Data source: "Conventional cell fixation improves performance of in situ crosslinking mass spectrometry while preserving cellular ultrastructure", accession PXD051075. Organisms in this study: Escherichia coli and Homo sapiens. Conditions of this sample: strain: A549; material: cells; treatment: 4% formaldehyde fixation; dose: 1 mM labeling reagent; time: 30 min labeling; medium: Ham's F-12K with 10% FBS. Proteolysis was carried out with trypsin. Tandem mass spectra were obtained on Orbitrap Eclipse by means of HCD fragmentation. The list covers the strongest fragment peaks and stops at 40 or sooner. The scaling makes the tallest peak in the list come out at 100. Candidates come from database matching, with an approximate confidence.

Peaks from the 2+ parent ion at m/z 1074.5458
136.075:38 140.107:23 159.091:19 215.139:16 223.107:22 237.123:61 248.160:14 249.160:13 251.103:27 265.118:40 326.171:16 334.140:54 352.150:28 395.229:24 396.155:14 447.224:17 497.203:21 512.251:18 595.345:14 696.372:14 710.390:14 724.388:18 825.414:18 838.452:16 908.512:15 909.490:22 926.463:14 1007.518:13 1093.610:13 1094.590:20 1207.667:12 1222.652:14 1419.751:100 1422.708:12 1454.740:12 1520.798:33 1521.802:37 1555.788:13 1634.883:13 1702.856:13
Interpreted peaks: 248.160: y2 +TK, 395.229: y3 +F, 595.345: y5 +TV, 724.388: y6 +E, 908.512: y7 +K[Propionyl], 1094.590: y8 +W, 1207.667: y9 +L, 1419.751: y11 +PD, 1520.798: y12 +T, 265.118: b2 +TY, 352.150: b3 +S, 334.140: b3-18, 497.203: b4-18, 237.123: a2, 215.139: internal LT, 223.107: internal YS-28, 251.103: internal YS, 326.171: internal PDL, 512.251: internal PDLW, 696.372: internal PDLWK[Propionyl], 825.414: internal PDLWK[Propionyl]E, 136.075: Imm-Y, 159.091: Imm-W, 1521.802: y12 isotope
ID: TYSYLTPDLWK[Propionyl]ETVFTK
Chance of being right: 0.90
Modified residues: propionylation on K11; Elemental formula: C103H150N20O30; Monoisotopic mass: 2147.0827 Da; Precursor mass error: -2.6 ppm; Explained intensity: 74%; Bonds covered: 11 of 16; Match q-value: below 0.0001; Protein match: Small ribosomal subunit protein uS5 (RPS2, P15880); Protein's organism: Homo sapiens; Observed mass: 2147.077 Da